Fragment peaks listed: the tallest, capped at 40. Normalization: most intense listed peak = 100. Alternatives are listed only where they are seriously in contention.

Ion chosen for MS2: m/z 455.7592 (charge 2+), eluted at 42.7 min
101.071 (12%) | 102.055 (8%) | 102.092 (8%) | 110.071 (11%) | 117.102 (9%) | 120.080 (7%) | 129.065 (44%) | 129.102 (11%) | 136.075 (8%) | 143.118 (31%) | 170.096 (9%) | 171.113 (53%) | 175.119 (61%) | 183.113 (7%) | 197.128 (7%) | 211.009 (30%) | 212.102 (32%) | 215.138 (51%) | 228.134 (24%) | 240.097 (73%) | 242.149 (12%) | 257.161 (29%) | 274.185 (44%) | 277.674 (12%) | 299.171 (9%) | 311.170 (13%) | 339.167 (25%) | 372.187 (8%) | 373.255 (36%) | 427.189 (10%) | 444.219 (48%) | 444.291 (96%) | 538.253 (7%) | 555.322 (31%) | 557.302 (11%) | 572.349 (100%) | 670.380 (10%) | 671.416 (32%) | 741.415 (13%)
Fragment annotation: 175.119 (y1), 274.185 (y2), 373.255 (y3), 444.291 (y4), 572.349 (y5), 671.416 (y6), 240.097 (b2), 339.167 (b3), 538.253 (b5), 257.161 (y2-NH3), 555.322 (y5-NH3), 212.102 (a2), 311.170 (a3), 143.118 (AV-CO internal), 171.113 (AV internal), 228.134 (QV internal), 299.171 (VQA internal), 101.071 (imm(Q))
Assignment: [Gln->pyro-Glu]-QQVQAVVR [very strong]
Mods: cyclisation to pyroglutamate on the N-terminus
Explained intensity: 68%
Cleavages seen: 6 of 7
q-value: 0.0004
Observed mass: 909.504 Da

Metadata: The sample: organism: Mycobacterium smegmatis; material: cell lysate immunoprecipitate; treatment: anti-FLAG pull-down; time: 12 h growth. Proteins were proteolysed with trypsin. MS instrument: orbitrap | fragmentation: HCD.